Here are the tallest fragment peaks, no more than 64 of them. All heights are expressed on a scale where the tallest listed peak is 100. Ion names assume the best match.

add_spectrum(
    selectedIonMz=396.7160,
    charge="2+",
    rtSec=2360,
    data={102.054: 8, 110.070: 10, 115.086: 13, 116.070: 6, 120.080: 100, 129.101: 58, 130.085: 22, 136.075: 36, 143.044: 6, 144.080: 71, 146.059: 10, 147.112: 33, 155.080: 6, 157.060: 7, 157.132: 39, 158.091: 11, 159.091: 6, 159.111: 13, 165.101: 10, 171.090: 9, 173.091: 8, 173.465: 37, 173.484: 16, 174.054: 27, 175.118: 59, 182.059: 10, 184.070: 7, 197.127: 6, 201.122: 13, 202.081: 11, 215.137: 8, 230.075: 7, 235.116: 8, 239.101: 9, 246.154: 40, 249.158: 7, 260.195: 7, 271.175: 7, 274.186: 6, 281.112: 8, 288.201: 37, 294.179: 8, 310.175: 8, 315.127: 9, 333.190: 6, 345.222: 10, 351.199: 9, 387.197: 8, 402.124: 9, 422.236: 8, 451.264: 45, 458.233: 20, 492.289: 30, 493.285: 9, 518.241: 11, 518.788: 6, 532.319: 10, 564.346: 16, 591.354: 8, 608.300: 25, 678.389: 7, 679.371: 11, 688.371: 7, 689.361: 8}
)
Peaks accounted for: 147.112 y1 +K; 294.179 y2 +F; 351.199 y3 +G; 422.236 y4 +A; 608.300 y6 +DA; 129.101 y1-18; 130.085 y1-17; 333.190 y3-18; 157.132 a2; 315.127 internal DAAG; 120.080 immonium F
Best candidate: ALDAAGFK (prob. 0.99)
Chemical formula: C36H57N9O11; Calculated mass: 791.4178 Da; Precursor mass error: -0.4 ppm; Explained intensity: 29%; Bond coverage: 5 of 7; Organism: Labeo rohita

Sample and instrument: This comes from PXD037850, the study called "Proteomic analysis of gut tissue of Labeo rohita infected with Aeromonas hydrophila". The sample was prepared from Labeo rohita. Cleaved with trypsin. Fragmentation by HCD; spectra measured on Orbitrap Fusion.